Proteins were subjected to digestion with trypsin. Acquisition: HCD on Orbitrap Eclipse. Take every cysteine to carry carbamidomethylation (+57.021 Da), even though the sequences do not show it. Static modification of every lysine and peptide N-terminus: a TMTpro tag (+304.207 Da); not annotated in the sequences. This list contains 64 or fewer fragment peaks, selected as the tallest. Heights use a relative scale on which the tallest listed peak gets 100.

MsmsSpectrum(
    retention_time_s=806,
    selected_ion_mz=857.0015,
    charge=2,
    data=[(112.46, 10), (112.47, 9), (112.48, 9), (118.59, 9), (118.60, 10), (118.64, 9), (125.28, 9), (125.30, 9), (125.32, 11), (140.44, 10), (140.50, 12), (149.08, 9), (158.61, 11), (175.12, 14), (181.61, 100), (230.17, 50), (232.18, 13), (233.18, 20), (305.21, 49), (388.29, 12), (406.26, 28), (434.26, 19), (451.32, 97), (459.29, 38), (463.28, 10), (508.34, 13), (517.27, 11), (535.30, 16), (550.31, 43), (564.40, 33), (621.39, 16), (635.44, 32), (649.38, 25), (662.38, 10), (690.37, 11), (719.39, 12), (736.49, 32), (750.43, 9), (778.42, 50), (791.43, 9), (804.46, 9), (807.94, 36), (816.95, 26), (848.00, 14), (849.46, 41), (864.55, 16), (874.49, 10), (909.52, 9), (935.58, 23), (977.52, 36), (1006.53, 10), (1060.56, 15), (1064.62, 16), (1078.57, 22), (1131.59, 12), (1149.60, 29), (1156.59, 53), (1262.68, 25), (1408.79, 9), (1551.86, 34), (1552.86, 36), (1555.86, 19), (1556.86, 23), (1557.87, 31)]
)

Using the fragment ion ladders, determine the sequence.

The neutral mass of the precursor (m/z 857.0015, 2+) is 1711.988 Da.

The y-ion series, read from the C-terminus, with a start of 19.018 (water plus a proton):
y1 451.32: +432.30 = K(+304.21)
y2 564.40: +113.08 = L/I
y3 635.44: +71.04 = A
y4 736.49: +101.05 = T
y5 864.55: +128.06 = Q
y6 935.58: +71.03 = A
y7 1064.62: +129.04 = E
From the final y ion to the whole peptide (MH+): 648.38 = residues left unassigned

Series: b; read from: N-terminus; start: a proton (1.007):
b1 406.26: +405.25 = T with the terminal +304.21
b2 463.28: +57.02 = G
b3 550.31: +87.03 = S
b4 649.38: +99.07 = V
b5 778.42: +129.04 = E
b6 849.46: +71.04 = A
b7 977.52: +128.06 = Q
b8 1078.57: +101.05 = T
b9 1149.60: +71.03 = A
b10 1262.68: +113.08 = L/I
Between the last b ion and the whole peptide (MH+ - H2O): 432.31 = K(+304.21)

Match: TGSVEAQTALK, calculated mass 1711.997 Da. The masses do not tell L from I, so that choice is not read from the ladders.

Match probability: 0.99
Matched peaks: 451.32 is y1 +K; 564.40 is y2 +L; 635.44 is y3 +A; 736.49 is y4 +T; 864.55 is y5 +Q; 935.58 is y6 +A; 1064.62 is y7 +E; 406.26 is b1 +T; 463.28 is b2 +G; 550.31 is b3 +S; 649.38 is b4 +V; 778.42 is b5 +E; 849.46 is b6 +A; 977.52 is b7 +Q; 1078.57 is b8 +T; 1149.60 is b9 +A; 1262.68 is b10 +L; 459.29 is y6-H2O^2+; 1060.56 is b8-H2O; 1131.59 is b9-H2O; 621.39 is a4; 750.43 is a5; 848.00 is prec-H2O^2+; 305.21 is whole tag